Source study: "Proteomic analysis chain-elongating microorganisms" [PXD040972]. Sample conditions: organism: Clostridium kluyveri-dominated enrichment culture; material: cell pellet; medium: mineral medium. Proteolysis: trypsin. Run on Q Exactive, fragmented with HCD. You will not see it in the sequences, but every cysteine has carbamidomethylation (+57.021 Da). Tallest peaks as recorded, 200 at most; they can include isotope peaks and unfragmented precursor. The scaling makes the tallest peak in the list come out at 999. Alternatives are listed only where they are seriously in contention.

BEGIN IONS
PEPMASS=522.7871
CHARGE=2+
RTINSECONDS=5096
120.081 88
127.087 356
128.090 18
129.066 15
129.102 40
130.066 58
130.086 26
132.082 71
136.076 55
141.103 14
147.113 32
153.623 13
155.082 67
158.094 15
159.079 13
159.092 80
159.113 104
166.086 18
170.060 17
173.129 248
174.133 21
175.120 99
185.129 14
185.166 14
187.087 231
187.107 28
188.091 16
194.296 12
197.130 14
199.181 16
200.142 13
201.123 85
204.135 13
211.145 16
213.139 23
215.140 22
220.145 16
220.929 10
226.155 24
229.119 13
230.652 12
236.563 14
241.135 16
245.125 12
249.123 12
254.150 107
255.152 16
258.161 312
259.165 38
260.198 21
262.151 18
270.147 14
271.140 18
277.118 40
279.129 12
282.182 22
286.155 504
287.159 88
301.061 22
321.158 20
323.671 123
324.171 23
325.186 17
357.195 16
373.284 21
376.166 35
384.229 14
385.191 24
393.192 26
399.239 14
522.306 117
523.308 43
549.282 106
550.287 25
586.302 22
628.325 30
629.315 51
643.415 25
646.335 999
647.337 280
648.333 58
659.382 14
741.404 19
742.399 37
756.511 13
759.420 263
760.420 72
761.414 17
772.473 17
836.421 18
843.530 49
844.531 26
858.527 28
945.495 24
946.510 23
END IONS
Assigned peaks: y1 175.120, y2 262.151, y3 393.192, y5 549.282, y6 646.335, y6(2+) 323.671, y7 759.420, y8 945.495, b2 286.155, b3 399.239, y1-NH3 158.094, y2-NH3 245.125, y3-NH3 376.166, y6-H2O 628.325, y6-NH3 629.315, y7-H2O 741.404, y7-NH3 742.399, a2 258.161, int PG-CO 127.087, int PG 155.082, int LP 211.145, int PGV 254.150, int PGVM 385.191, imm(W) 159.092, int PG-CO isotope 128.090, int PGV isotope 255.152, a2 isotope 259.165, b2 isotope 287.159, y6(2+) isotope 324.171, y5 isotope 550.287, y6 isotope 647.337, y7 isotope 760.420
Candidates, best first:
* VWLPGVMSR (0.99)
Molecular formula: C48H77N13O11S
Monoisotopic mass: 1043.5586 Da
Precursor error: +1.0 ppm
Intensity explained: 64%
Bonds covered: 7 of 8
Measured neutral mass: 1043.560 Da
Specificity: one end was not made by the enzyme